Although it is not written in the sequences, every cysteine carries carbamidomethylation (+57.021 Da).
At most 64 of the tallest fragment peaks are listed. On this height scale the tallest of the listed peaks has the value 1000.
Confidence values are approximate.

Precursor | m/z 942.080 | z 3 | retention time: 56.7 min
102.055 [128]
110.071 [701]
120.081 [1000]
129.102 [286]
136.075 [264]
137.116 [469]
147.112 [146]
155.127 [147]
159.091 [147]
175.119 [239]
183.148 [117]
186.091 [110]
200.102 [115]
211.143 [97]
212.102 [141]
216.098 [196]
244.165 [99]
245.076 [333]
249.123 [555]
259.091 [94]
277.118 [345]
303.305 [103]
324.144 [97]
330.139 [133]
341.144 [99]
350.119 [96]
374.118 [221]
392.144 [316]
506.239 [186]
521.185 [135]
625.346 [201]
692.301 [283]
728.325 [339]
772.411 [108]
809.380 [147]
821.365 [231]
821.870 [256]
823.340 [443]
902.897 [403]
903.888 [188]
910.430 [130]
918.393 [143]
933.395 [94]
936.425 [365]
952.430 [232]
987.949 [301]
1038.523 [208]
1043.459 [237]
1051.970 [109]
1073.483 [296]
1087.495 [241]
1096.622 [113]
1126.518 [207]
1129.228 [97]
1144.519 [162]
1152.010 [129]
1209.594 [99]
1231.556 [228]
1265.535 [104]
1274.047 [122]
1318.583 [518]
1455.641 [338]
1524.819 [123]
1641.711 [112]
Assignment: FEDEEAQAVYWHSSAHIMGEAMER selected as M+1 (strong, 90%)
Calculated mass: 2822.2065 Da
Share of listed intensity explained: 73%
Cleavages seen: 19 of 23
Precursor neutral mass: 2823.218 Da (M+1 peak)
Residues the ladder does not order: F1-E2, G19-E20, A21-E23
Peak labels: 175.119 (y1 +R); 506.239 (y4 +AME); 692.301 (y6 +GE); 823.340 (y7 +M); 936.425 (y8 +I); 1073.483 (y9 +H); 1144.519 (y10 +A); 1231.556 (y11 +S); 1318.583 (y12 +S); 1455.641 (y13 +H); 728.325 (y13++); 1641.711 (y14 +W); 821.365 (y14++); 902.897 (y15++ +Y); 952.430 (y16++ +V); 987.949 (y17++ +A); 1051.970 (y18++ +Q); 1087.495 (y19++ +A); 1152.010 (y20++ +E); 1274.047 (y22++ +DE); 277.118 (b2 +FE); 392.144 (b3 +D); 521.185 (b4 +E); 1126.518 (y10-H2O); 1043.459 (y18-NH3++); 1265.535 (y22-NH3++); 249.123 (a2); 200.102 (int. AQ); 245.076 (int. ED); 259.091 (int. EE); 324.144 (int. WH); 374.118 (int. EDE); 102.055 (Imm-E); 110.071 (Imm-H); 120.081 (Imm-F); 136.075 (Imm-Y); 159.091 (Imm-W); 821.870 (y14++ 13C)

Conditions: In terms of species, the sample is from Homo sapiens. Cleaved with trypsin. The data were collected using HCD fragmentation.